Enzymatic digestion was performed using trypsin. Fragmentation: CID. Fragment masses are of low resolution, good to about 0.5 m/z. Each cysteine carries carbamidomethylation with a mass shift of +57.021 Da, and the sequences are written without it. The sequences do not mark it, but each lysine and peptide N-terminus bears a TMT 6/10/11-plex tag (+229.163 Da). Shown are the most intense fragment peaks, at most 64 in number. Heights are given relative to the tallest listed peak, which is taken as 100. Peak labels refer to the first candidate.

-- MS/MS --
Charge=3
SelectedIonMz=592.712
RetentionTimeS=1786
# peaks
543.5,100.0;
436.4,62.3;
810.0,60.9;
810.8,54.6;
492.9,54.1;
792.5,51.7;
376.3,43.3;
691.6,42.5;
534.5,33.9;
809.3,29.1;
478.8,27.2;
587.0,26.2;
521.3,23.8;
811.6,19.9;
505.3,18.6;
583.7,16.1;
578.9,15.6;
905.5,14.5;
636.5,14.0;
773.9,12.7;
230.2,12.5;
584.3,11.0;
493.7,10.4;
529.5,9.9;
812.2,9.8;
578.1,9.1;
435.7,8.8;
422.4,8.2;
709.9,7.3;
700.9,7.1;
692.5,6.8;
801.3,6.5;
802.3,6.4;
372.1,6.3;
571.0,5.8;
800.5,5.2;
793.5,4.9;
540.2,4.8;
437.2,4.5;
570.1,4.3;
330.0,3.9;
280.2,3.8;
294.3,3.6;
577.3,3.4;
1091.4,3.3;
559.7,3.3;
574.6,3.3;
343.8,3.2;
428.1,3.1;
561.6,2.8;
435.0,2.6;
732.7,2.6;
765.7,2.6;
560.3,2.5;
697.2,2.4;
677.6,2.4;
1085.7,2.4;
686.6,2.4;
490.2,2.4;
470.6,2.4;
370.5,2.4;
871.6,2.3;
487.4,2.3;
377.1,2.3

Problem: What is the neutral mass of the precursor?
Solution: 1775.114 Da, i.e. (m/z − 1.00728) × 3.

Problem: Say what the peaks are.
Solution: b1²⁺ = 294.3, b2²⁺ = 343.8, y1 = 376.3, y1 isotope = 377.1, b4²⁺ = 436.4, b5²⁺ = 492.9, y2 = 505.3, b6-H2O²⁺ = 534.5, b6²⁺ = 543.5, b7-NH3²⁺ or b7-H2O²⁺ = 584.3, b8²⁺ = 636.5, b2 = 686.6, y4 = 691.6, y4 isotope = 692.5, b9²⁺ = 700.9, y5 = 792.5, y5 isotope = 793.5, b4 = 871.6, y6 = 905.5, b6 = 1085.7

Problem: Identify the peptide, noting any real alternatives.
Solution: KVGQITVSEK
Assignment confidence: 0.99